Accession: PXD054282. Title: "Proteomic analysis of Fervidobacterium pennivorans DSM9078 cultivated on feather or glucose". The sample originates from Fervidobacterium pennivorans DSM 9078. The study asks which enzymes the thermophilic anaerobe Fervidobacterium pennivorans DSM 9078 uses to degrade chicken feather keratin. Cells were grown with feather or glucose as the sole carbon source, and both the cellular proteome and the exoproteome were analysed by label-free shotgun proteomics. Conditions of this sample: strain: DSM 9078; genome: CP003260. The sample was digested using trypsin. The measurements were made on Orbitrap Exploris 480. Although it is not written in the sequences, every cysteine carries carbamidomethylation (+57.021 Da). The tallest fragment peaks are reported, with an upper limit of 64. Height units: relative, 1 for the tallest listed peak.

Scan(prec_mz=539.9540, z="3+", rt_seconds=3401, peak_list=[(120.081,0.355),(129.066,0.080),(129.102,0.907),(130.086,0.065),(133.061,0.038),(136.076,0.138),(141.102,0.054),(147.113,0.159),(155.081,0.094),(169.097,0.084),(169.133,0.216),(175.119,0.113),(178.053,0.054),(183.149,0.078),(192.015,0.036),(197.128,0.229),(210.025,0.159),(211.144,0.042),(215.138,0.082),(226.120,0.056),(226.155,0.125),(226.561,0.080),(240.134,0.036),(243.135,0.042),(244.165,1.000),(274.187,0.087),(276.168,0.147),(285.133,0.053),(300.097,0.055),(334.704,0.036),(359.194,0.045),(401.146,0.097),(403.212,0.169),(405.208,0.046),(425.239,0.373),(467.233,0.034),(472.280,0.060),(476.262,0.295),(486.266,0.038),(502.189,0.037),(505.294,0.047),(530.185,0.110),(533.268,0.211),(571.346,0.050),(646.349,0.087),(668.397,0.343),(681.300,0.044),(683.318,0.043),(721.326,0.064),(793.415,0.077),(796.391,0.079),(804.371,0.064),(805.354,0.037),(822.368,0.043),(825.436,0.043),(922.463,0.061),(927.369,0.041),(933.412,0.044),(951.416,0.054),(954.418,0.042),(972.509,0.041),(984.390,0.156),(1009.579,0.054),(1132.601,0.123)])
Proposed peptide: IEDKPIEFIQETR
Confidence in the match: secure, 99%
Formula: C72H116N18O24 | Calculated mass: 1616.8410 Da | Precursor error: -0.5 ppm | From protein: Glycosylase (Ferpe_1840, H9UEE8) | Precursor neutral mass: 1616.840 Da | Stretches of unproven order: I1-E2, D3-K4, P5-I6
Peak assignments: [(120.08, "immonium F"), (175.12, "y1+"), (215.14, "a2+"), (243.14, "b2+"), (276.17, "y2+"), (405.21, "y3+"), (533.27, "y4+"), (646.35, "y5+"), (793.42, "y6+"), (825.44, "b7+"), (922.46, "y7+"), (972.51, "b8+"), (1132.60, "y9+")]